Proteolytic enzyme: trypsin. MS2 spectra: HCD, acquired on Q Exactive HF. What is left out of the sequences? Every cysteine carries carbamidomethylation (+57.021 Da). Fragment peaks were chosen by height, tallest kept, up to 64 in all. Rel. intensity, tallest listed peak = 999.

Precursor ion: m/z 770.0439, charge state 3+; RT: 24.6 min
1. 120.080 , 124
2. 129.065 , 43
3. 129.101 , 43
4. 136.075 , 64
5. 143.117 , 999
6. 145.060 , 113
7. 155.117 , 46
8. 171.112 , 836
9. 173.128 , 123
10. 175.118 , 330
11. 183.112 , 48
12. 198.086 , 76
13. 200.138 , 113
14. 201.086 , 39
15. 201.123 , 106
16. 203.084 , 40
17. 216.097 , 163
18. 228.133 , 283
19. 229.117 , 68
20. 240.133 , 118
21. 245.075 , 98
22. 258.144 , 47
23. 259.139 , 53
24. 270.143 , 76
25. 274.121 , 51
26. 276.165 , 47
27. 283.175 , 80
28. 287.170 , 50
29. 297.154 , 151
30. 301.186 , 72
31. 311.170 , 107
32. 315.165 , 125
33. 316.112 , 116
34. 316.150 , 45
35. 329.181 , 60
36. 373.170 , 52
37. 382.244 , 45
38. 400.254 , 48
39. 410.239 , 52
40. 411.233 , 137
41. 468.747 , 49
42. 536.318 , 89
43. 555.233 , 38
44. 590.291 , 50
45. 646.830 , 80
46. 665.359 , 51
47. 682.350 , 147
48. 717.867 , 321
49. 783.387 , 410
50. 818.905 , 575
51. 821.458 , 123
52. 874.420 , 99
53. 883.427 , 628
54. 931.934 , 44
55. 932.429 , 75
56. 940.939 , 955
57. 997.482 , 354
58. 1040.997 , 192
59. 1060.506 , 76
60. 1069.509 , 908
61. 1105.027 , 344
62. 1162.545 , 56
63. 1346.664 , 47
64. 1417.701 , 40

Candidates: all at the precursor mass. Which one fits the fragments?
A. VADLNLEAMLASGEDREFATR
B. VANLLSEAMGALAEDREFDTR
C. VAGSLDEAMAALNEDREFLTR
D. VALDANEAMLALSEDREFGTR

VAGSLDEAMAALNEDREFLTR, option C. In terms of matched b and y ions, the counts are 5 for A, 5 for B, 22 for C and 5 for D.

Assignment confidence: firm, 99%
Labelled peaks: 175.118: y1; 276.165: y2; 536.318: y4; 665.359: y5; 821.458: y6; 411.233: y6++; 468.747: y7++; 590.291: y9++; 646.830: y10++; 682.350: y11++; 717.867: y12++; 783.387: y13++; 818.905: y14++; 883.427: y15++; 940.939: y16++; 997.482: y17++; 1040.997: y18++; 1069.509: y19++; 1105.027: y20++; 171.112: b2; 228.133: b3; 315.165: b4; 259.139: y2-NH3; 1162.545: y9-NH3; 1346.664: y11-NH3; 1417.701: y12-NH3; 874.420: y15-H2O++; 931.934: y16-H2O++; 932.429: y16-NH3++; 1060.506: y19-H2O++; 297.154: b4-H2O; 410.239: b5-H2O; 143.117: a2; 200.138: a3; 287.170: a4; 129.065: AG internal; 145.060: GS internal; 173.128: SL-CO internal; 183.112: SL-H2O internal; 198.086: AGS-H2O internal; 201.086: EA internal; 201.123: SL internal; 203.084: AM internal; 216.097: AGS internal; 229.117: LD internal; 240.133: GSL-H2O internal; 245.075: DE internal; 258.144: GSL internal; 274.121: AMA internal; 316.112: DEA internal; 316.150: SLD internal; 329.181: AGSL internal; 373.170: GSLD internal; 120.080: imm(F)